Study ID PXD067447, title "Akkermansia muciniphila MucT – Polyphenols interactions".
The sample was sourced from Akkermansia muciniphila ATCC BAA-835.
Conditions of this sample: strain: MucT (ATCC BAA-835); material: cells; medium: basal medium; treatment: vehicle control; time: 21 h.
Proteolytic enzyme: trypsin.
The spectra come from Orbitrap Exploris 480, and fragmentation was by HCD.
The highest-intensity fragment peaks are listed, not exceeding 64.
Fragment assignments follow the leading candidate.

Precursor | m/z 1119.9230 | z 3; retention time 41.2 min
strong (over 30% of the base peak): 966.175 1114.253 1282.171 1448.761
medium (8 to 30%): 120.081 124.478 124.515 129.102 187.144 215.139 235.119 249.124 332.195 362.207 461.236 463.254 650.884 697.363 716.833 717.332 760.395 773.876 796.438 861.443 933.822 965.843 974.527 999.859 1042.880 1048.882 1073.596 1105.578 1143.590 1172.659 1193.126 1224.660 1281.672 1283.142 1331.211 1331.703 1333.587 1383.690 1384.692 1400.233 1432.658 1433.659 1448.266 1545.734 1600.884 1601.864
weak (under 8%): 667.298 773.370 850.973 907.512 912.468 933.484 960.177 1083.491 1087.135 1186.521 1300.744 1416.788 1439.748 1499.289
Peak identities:
y3+ +NAK 332.195
y4+ +E 461.236
y7+ +GNK 760.395
y8+ +T 861.443
y9+ +L 974.527
y10+ +V 1073.596
y11+ +V 1172.659
y12++ +K 650.884
y15+ +NAD 1600.884
y24++ 1281.672
y25++ +V 1331.211
y27++ +PH 1448.266
b2+ +TI 215.139
b3+ +F 362.207
b4+ +T 463.254
b6+ +PH 697.363
b7+ +V 796.438
b11+ 1186.521
b12+ +F 1333.587
b12++ 667.298
b13+ +V 1432.658
b13++ 716.833
b14+ +I 1545.734
b14++ 773.370
y1-H2O+ 129.102
y27-NH3++ 1439.748
a2+ 187.144
precursor-NH3+++ 1114.253
PH internal 235.119
FT internal 249.124
Imm-F 120.081
b13++ isotope 717.332
b14++ isotope 773.876
y25++ isotope 1331.703
b13+ isotope 1433.659
ID: TIFTPHVDCGDFVIIVNADKVVLTGNKENAK (99%)
Mods: none
Elemental formula: C150H241N39O46S
Explained intensity: 50%
Cleavages seen: 18 of 30
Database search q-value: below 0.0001
From protein: Large ribosomal subunit protein uL13 (rplM, B2URH4)
Location: 42-72
Measured neutral mass: 3356.747 Da